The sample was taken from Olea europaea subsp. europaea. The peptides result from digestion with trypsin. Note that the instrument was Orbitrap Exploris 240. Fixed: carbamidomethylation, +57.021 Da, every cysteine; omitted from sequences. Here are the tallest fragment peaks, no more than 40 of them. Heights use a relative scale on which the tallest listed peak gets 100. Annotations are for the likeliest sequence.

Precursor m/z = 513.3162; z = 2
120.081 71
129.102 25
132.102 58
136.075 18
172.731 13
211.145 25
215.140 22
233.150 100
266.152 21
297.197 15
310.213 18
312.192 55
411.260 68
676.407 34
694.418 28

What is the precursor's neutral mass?
Neutral mass = 2 × (m/z − 1.00728) = 1024.618 Da.

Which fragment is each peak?
132.102	y1
211.145	internal-PL
215.140	y2-H2O
233.150	y2
310.213	internal-PLV
312.192	b3
411.260	b4
676.407	b7-H2O
694.418	b7

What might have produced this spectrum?
1. TPLVPVSVTL	almost certain, 99%

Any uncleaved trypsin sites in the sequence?
None.

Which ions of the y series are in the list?
y1 and y2.